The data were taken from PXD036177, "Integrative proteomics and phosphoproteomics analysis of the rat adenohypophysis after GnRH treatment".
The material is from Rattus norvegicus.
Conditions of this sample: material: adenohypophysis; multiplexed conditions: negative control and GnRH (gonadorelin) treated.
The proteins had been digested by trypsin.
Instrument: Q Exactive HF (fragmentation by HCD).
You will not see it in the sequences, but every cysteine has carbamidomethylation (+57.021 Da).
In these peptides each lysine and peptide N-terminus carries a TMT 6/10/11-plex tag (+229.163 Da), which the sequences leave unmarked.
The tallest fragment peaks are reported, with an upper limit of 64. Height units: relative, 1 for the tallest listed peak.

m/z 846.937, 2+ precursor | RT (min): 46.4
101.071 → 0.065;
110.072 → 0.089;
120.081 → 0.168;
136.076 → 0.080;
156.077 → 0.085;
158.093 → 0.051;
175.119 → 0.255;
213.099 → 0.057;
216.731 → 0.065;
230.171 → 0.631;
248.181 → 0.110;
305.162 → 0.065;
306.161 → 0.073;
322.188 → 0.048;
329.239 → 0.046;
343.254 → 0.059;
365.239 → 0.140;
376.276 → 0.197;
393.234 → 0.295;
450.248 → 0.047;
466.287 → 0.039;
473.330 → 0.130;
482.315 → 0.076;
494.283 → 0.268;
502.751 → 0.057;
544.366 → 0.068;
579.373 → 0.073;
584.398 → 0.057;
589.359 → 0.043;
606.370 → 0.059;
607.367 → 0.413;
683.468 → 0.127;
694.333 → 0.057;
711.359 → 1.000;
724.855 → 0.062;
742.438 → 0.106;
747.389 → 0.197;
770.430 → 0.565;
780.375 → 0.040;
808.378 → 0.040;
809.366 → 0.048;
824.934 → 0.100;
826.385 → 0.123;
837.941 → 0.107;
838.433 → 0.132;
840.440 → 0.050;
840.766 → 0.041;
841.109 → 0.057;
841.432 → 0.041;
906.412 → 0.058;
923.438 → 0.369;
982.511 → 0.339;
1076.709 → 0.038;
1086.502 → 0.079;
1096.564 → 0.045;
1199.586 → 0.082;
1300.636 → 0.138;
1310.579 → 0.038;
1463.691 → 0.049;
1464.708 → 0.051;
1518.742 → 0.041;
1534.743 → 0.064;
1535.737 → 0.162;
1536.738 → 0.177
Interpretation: YTLYPN(+0.98)NFQFR
Certainty: 99%
Mods: deamidation on N6; Chemical formula: C78[13C]4H114N17[15N]O21; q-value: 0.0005; Protein: Beta-hexosaminidase subunit alpha (Hexa, Q641X3); Location: 37-47; Taxon: Rattus norvegicus; Precursor neutral mass: 1691.859 Da
Peak labels: Imm-Q (101.071), Imm-F (120.081), Imm-Y (136.076), y1-17 (158.093), y1 (175.119), tag ion (230.171), y2-17 (305.162), y2 (322.188), a1 (365.239), b1 (393.234), y3 (450.248), a2 (466.287), b2 (494.283), a3 (579.373), b3-18 (589.359), b3 (607.367), y5-17 (694.333), y5 (711.359), a4 (742.438), b4 (770.430), y6-17 (809.366), y6 (826.385), y7-17 (906.412), y7 (923.438), b6 (982.511), y8 (1086.502), y9 (1199.586), y10 (1300.636), b10 (1518.742)